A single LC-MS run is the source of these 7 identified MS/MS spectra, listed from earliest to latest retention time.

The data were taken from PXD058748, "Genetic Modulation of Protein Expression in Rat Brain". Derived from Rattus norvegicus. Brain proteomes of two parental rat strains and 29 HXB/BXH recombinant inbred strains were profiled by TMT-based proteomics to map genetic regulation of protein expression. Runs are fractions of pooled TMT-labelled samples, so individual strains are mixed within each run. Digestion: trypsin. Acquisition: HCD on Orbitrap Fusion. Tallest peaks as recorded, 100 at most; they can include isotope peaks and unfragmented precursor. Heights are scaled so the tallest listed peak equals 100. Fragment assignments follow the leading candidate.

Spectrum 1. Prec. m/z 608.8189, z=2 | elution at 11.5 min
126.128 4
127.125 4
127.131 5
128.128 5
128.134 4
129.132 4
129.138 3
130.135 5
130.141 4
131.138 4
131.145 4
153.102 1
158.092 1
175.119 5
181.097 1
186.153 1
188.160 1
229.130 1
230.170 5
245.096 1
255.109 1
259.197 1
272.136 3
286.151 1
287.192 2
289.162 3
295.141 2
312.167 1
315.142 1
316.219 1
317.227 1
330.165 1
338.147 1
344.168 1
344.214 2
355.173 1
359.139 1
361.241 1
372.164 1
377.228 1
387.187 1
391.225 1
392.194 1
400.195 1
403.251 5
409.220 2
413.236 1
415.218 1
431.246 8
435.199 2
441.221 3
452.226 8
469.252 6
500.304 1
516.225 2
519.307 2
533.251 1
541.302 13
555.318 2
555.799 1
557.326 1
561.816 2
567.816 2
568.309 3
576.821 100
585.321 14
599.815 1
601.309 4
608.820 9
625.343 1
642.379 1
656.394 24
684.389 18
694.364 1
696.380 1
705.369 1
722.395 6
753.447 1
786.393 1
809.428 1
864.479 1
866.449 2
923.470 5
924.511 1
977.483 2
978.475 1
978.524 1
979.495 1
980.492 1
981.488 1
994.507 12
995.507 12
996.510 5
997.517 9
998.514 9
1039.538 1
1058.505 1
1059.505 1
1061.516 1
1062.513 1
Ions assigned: 175.119 y1; 289.162 y2; 533.251 y4; 786.393 y7; 287.192 b1; 344.214 b2; 431.246 b3; 585.321 b5; 684.389 b6; 158.092 y1-17; 272.136 y2-17; 469.252 y4-64; 516.225 y4-17; 625.343 y6-64; 722.395 y7-64; 809.428 y8-64; 866.449 y9-64; 413.236 b3-18; 864.479 b8-64; 978.524 b9-64; 259.197 a1; 316.219 a2; 403.251 a3; 557.326 a5; 656.394 a6; 576.821 precursor-64^2; 599.815 precursor-18^2; 608.820 precursor^2; 359.139 internal PM[Oxidation]N; 230.170 tag ion; 126.128 reporter ion; 127.125 reporter ion; 127.131 reporter ion; 128.128 reporter ion; 128.134 reporter ion; 129.132 reporter ion; 129.138 reporter ion; 130.135 reporter ion; 130.141 reporter ion; 131.138 reporter ion; 131.145 reporter ion
Sequence: [TMT6plex]-GGSPGVPM[Oxidation]NR, 99%
Calculated monoisotopic mass: 1215.6233 Da
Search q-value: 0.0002
From protein: Monofunctional C1-tetrahydrofolate synthase, mitochondrial (Mthfd1l, B2GUZ3)
Protein's organism: Rattus norvegicus
Order taken from the database: P4-G5, P7-M8

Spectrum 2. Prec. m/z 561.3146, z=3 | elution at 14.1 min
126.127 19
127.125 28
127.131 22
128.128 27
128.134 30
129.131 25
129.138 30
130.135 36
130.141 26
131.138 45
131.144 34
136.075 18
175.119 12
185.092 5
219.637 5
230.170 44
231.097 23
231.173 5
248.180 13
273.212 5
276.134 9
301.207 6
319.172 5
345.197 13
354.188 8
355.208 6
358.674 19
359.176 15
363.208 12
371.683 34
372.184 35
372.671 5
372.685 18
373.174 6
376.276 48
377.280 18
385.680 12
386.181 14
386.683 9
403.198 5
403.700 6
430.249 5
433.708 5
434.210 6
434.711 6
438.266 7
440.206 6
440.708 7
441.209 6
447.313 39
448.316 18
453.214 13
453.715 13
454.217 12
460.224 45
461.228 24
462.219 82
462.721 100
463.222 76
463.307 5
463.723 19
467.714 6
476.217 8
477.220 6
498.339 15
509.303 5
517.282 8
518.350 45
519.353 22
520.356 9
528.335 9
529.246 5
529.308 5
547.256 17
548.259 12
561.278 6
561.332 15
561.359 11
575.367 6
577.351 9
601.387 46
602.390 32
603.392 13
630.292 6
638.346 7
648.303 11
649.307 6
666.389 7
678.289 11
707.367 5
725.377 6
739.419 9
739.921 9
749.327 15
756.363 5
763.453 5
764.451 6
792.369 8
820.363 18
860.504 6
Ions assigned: 376.276 y1; 463.307 y2; 577.351 y3; 763.453 y5; 860.504 y6; 301.207 b1; 438.266 b2; 219.637 b2^2; 509.303 b3; 638.346 b4; 725.377 b5; 707.367 b5-18; 354.188 b5-18^2; 273.212 a1; 230.170 tag ion; 126.127 reporter ion; 127.125 reporter ion; 127.131 reporter ion; 128.128 reporter ion; 128.134 reporter ion; 129.131 reporter ion; 129.138 reporter ion; 130.135 reporter ion; 130.141 reporter ion; 131.138 reporter ion; 131.144 reporter ion; 231.173 tag ion 13C; 377.280 y1 13C
Sequence: [TMT6plex]-AHAESPPSVNSK[TMT6plex], 90%
Calculated monoisotopic mass: 1680.9201 Da
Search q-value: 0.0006
From protein: Calcium uptake protein 1, mitochondrial (Micu1, Q6P6Q9)
Protein's organism: Rattus norvegicus
Order taken from the database: S8-V9

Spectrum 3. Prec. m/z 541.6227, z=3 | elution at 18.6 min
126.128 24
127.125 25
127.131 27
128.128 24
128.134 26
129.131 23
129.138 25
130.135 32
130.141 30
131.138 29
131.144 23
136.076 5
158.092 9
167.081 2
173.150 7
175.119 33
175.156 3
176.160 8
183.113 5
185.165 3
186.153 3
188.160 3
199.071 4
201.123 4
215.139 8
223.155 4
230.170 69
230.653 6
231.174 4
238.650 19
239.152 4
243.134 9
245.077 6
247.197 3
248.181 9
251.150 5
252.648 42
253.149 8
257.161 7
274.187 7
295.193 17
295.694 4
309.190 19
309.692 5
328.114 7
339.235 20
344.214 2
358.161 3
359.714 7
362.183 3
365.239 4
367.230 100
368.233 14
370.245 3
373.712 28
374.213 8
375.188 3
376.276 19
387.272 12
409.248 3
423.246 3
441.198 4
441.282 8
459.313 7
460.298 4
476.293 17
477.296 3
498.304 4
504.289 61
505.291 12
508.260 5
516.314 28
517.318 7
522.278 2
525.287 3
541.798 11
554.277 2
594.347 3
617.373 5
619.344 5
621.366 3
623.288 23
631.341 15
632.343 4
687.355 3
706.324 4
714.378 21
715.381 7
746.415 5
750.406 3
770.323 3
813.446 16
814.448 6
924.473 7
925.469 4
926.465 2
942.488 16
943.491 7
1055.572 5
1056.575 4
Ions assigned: 175.119 y1; 274.187 y2; 387.272 y3; 516.314 y4; 631.341 y5; 367.230 b1; 504.289 b2; 252.648 b2^2; 617.373 b3; 309.190 b3^2; 746.415 b4; 373.712 b4^2; 423.246 b5^2; 554.277 b7^2; 158.092 y1-17; 257.161 y2-17; 370.245 y3-17; 498.304 y4-18; 714.378 y6-64; 813.446 y7-64; 942.488 y8-64; 1055.572 y9-64; 339.235 a1; 476.293 a2; 215.139 internal LE-28; 223.155 internal HL-28; 243.134 internal LE; 245.077 internal DE; 251.150 internal HL; 358.161 internal DEL; 230.170 tag ion; 126.128 reporter ion; 127.125 reporter ion; 127.131 reporter ion; 128.128 reporter ion; 128.134 reporter ion; 129.131 reporter ion; 129.138 reporter ion; 130.135 reporter ion; 130.141 reporter ion; 131.138 reporter ion; 131.144 reporter ion; 231.174 tag ion 13C; 253.149 b2^2 13C; 309.692 b3^2 13C; 368.233 b1 13C; 374.213 b4^2 13C; 477.296 a2 13C; 505.291 b2 13C; 517.318 y4 13C; 632.343 y5 13C; 715.381 y6-64 13C; 814.448 y7-64 13C; 943.491 y8-64 13C; 1056.575 y9-64 13C
Sequence: [TMT6plex]-HHLEVM[Oxidation]DELVR, 99%
Calculated monoisotopic mass: 1621.8449 Da
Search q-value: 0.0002
From protein: Beta-glucuronidase (Gusb, P06760)
Protein's organism: Rattus norvegicus
Order taken from the database: none

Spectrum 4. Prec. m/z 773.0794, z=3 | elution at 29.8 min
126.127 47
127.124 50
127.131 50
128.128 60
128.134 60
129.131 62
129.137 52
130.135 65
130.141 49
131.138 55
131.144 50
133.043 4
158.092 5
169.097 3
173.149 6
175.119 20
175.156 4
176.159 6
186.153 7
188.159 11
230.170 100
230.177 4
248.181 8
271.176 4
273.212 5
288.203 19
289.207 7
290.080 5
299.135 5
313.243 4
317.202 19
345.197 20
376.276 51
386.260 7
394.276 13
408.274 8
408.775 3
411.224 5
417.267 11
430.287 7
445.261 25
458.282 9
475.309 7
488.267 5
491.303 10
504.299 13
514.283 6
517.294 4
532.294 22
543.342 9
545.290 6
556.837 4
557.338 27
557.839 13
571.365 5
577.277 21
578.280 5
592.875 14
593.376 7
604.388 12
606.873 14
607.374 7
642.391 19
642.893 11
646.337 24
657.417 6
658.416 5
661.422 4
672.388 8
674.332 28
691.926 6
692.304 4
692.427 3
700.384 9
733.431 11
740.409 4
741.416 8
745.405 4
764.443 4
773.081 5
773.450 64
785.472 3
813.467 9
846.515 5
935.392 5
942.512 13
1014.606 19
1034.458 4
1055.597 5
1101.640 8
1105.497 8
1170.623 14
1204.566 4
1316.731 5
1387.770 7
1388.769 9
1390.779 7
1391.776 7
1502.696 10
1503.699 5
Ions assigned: 175.119 y1; 288.203 y2; 577.277 y4; 692.304 y5; 935.392 y7; 1034.458 y8; 1105.497 y9; 1204.566 y10; 1502.696 y13; 345.197 b1; 458.282 b2; 408.274 b3^2; 557.338 b6^2; 606.873 b7^2; 642.391 b8^2; 691.926 b9^2; 813.467 b11^2; 158.092 y1-17; 271.176 y2-17; 317.202 a1; 430.287 a2; 773.081 precursor^3; 299.135 internal PSN; 133.043 imm C(cam); 230.170 tag ion; 126.127 reporter ion; 127.124 reporter ion; 127.131 reporter ion; 128.128 reporter ion; 128.134 reporter ion; 129.131 reporter ion; 129.137 reporter ion; 130.135 reporter ion; 130.141 reporter ion; 131.138 reporter ion; 131.144 reporter ion; 289.207 y2 13C; 408.775 b3^2 13C; 557.839 b6^2 13C; 578.280 y4 13C; 607.374 b7^2 13C; 642.893 b8^2 13C; 692.427 b9^2 13C; 1503.699 y13 13C
Sequence: [TMT6plex]-DLK[TMT6plex]PSNVAVNEDC[Carbamidomethyl]ELR, 99%
Calculated monoisotopic mass: 2316.2149 Da
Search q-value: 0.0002
From protein: mitogen-activated protein kinase (Mapk11, A0A0G2KB06)
Protein's organism: Rattus norvegicus
Order taken from the database: P4-N6, N10-E11, C13-E14

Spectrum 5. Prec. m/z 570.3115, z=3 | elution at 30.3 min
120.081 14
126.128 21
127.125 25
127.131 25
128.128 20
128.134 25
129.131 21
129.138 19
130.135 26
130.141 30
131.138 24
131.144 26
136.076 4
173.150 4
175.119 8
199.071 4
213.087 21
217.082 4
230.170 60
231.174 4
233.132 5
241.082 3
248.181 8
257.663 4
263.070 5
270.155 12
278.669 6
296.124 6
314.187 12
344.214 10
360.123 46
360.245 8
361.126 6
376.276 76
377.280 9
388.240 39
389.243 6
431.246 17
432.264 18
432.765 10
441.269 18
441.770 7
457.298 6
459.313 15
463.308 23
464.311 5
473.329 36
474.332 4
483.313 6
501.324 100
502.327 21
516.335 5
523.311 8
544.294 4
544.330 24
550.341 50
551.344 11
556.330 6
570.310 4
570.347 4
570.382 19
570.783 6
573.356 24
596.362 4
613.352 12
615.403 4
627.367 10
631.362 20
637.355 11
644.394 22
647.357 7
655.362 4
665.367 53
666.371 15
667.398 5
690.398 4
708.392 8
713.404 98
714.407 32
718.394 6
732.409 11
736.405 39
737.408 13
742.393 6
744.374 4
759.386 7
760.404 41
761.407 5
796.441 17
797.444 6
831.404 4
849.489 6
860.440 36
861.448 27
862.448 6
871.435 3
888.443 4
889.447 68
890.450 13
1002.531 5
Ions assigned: 376.276 y1; 463.308 y2; 550.341 y3; 665.367 y4; 736.405 y5; 849.489 y6; 388.240 b2; 501.324 b3; 713.404 b5; 860.440 b6; 647.357 y4-18; 718.394 y5-18; 483.313 b3-18; 796.441 b6-64; 360.245 a2; 473.329 a3; 570.310 precursor^3; 213.087 internal PD; 263.070 internal DM[Oxidation]; 360.123 internal PDM[Oxidation]; 230.170 tag ion; 126.128 reporter ion; 127.125 reporter ion; 127.131 reporter ion; 128.128 reporter ion; 128.134 reporter ion; 129.131 reporter ion; 129.138 reporter ion; 130.135 reporter ion; 130.141 reporter ion; 131.138 reporter ion; 131.144 reporter ion; 231.174 tag ion 13C; 361.126 internal PDM[Oxidation] 13C; 377.280 y1 13C; 389.243 b2 13C; 464.311 y2 13C; 474.332 a3 13C; 502.327 b3 13C; 551.344 y3 13C; 666.371 y4 13C; 714.407 b5 13C; 737.408 y5 13C; 797.444 b6-64 13C; 861.448 b6 13C; 862.448 b6 13C2
Sequence: [TMT6plex]-GTIPDM[Oxidation]IADSSK[TMT6plex], 99%
Calculated monoisotopic mass: 1707.9119 Da
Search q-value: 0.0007
From protein: NEDD8-activating enzyme E1 regulatory subunit (Nae1, A1L122)
Protein's organism: Rattus norvegicus
Order taken from the database: G1-T2, P4-D5

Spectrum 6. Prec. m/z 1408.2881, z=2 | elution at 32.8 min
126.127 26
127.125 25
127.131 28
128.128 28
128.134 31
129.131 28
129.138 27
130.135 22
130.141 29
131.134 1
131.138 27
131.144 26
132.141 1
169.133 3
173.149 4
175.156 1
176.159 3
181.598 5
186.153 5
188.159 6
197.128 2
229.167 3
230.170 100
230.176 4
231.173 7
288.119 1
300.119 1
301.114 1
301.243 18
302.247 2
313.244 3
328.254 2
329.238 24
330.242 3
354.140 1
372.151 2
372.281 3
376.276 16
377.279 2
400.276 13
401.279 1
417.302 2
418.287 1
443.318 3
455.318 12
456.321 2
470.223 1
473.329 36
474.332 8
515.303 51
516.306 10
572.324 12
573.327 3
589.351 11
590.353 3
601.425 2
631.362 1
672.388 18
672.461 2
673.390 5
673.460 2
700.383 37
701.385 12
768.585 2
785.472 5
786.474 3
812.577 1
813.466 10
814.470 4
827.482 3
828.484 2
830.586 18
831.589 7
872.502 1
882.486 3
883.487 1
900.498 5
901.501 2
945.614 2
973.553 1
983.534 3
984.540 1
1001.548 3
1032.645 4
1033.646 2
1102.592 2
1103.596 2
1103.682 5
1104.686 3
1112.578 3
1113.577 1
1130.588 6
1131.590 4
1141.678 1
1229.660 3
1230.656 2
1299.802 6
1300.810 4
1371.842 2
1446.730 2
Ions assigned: 376.276 y1; 473.329 y2; 830.586 y3; 945.614 y4; 1032.645 y5; 1103.682 y6; 1299.802 y8; 329.238 b1; 400.276 b2; 515.303 b3; 572.324 b4; 700.383 b5; 813.466 b6; 900.498 b7; 1001.548 b8; 1130.588 b9; 1229.660 b10; 455.318 y2-18; 812.577 y3-18; 882.486 b7-18; 983.534 b8-18; 1112.578 b9-18; 301.243 a1; 372.281 a2; 672.388 a5; 785.472 a6; 872.502 a7; 973.553 a8; 1102.592 a9; 169.133 internal PV-28; 197.128 internal PV; 288.119 internal SEA; 301.114 internal DGQ; 372.151 internal ADGQ; 470.223 internal PVASD; 631.362 internal ASDK[TMT6plex]; 827.482 internal PVASDK[TMT6plex]; 230.170 tag ion; 126.127 reporter ion; 127.125 reporter ion; 127.131 reporter ion; 128.128 reporter ion; 128.134 reporter ion; 129.131 reporter ion; 129.138 reporter ion; 130.135 reporter ion; 130.141 reporter ion; 131.134 reporter ion; 131.138 reporter ion; 131.144 reporter ion; 132.141 reporter ion 13C; 231.173 tag ion 13C; 302.247 a1 13C; 330.242 b1 13C; 377.279 y1 13C; 401.279 b2 13C; 456.321 y2-18 13C; 474.332 y2 13C; 516.306 b3 13C; 573.327 b4 13C; 673.390 a5 13C; 701.385 b5 13C; 786.474 a6 13C; 814.470 b6 13C; 828.484 internal PVASDK[TMT6plex] 13C; 831.589 y3 13C; 883.487 b7-18 13C; 901.501 b7 13C; 984.540 b8-18 13C; 1033.646 y5 13C; 1103.596 a9 13C; 1104.686 y6 13C; 1113.577 b9-18 13C; 1131.590 b9 13C; 1230.656 b10 13C; 1300.810 y8 13C
Sequence: [TMT6plex]-VADGQISTEVSEAPVASDK[TMT6plex]PK[TMT6plex], 99%
Calculated monoisotopic mass: 2814.5583 Da
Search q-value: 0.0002
From protein: Sodium- and chloride-dependent GABA transporter 1 (Slc6a1, P23978)
Protein's organism: Rattus norvegicus
Order taken from the database: S11-A13, P14-V15

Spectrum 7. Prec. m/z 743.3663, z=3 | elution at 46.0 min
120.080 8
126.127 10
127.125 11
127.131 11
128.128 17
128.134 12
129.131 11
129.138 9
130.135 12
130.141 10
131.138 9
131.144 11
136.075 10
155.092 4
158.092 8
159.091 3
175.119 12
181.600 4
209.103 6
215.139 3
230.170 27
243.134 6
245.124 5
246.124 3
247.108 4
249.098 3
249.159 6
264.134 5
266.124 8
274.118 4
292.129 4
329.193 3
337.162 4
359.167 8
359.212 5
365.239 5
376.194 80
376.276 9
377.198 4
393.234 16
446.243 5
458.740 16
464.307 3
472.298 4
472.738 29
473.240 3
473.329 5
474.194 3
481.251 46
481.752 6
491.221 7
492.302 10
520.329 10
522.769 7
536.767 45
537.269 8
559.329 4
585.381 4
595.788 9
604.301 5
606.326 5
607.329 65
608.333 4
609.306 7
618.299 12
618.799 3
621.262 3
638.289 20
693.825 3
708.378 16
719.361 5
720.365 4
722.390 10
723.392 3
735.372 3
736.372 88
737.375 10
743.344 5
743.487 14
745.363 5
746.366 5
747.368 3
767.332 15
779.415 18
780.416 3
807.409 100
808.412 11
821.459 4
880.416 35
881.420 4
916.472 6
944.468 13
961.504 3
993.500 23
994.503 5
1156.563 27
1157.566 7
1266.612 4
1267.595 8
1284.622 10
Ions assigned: 175.119 y1; 376.194 y4; 491.221 y5; 638.289 y6; 767.332 y7; 880.416 y8; 993.500 y9; 1156.563 y10; 1284.622 y11; 393.234 b1; 492.302 b2; 607.329 b3; 736.372 b4; 807.409 b5; 944.468 b6; 472.738 b6^2; 536.767 b7^2; 618.299 b8^2; 158.092 y1-17; 245.124 y2-17; 359.167 y4-17; 474.194 y5-17; 621.262 y6-17; 1266.612 y11-18; 1267.595 y11-17; 365.239 a1; 464.307 a2; 708.378 a4; 779.415 a5; 916.472 a6; 209.103 internal AH; 215.139 internal LE-28; 243.134 internal LE; 264.134 internal QY-28; 266.124 internal HQ; 292.129 internal QY; 337.162 internal AHQ; 120.080 imm F; 136.075 imm Y; 230.170 tag ion; 126.127 reporter ion; 127.125 reporter ion; 127.131 reporter ion; 128.128 reporter ion; 128.134 reporter ion; 129.131 reporter ion; 129.138 reporter ion; 130.135 reporter ion; 130.141 reporter ion; 131.138 reporter ion; 131.144 reporter ion; 377.198 y4 13C; 473.240 b6^2 13C; 537.269 b7^2 13C; 608.333 b3 13C; 618.799 b8^2 13C; 737.375 b4 13C; 780.416 a5 13C; 808.412 b5 13C; 881.420 y8 13C; 994.503 y9 13C; 1157.566 y10 13C
Sequence: [TMT6plex]-YVDEAHQYILEFDGGSR, 99%
Calculated monoisotopic mass: 2227.0749 Da
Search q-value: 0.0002
From protein: Ryanodine receptor 2 (Ryr2, B0LPN4)
Protein's organism: Rattus norvegicus
Order taken from the database: G14-S16